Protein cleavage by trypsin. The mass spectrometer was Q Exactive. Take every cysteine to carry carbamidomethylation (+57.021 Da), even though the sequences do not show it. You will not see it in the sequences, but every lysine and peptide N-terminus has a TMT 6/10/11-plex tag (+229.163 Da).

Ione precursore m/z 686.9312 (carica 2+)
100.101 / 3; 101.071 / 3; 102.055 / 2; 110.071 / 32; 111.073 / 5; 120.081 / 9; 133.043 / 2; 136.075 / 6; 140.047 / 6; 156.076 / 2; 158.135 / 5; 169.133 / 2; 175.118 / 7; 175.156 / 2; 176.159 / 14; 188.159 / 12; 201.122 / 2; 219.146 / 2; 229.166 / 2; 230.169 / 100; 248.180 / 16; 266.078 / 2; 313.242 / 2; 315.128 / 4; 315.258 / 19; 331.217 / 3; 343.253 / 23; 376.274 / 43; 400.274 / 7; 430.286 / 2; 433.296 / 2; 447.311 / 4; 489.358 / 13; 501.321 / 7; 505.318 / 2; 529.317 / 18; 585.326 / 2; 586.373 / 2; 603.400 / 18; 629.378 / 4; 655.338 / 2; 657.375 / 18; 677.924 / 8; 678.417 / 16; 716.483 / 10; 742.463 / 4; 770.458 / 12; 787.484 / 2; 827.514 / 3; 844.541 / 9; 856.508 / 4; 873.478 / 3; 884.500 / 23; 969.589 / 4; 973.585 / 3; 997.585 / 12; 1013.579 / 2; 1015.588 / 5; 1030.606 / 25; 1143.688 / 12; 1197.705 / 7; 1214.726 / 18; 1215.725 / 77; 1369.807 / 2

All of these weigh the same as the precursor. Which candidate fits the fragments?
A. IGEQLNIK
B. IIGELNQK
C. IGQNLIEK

IGEQLNIK, choice A. In terms of matched b and y ions, the counts are 14 for A, 4 for B and 7 for C.

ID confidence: firm, 99%
Marked peaks:
  101.07 Q immonium
  102.06 E immonium
  230.17 cleaved tag
  315.13 GEQ internal
  315.26 a(1)
  343.25 b(1)
  376.27 y(1)
  400.27 b(2)
  489.36 y(2)
  501.32 a(3)
  529.32 b(3)
  586.37 y(3)-NH3
  603.40 y(3)
  629.38 a(4)
  657.38 b(4)
  677.92 precursor-H2O^2+
  678.42 precursor-NH3^2+
  716.48 y(4)
  742.46 a(5)
  770.46 b(5)
  827.51 y(5)-NH3
  844.54 y(5)
  856.51 a(6)
  884.50 b(6)
  969.59 a(7)
  973.59 y(6)
  997.59 b(7)
  1013.58 y(7)-NH3
  1030.61 y(7)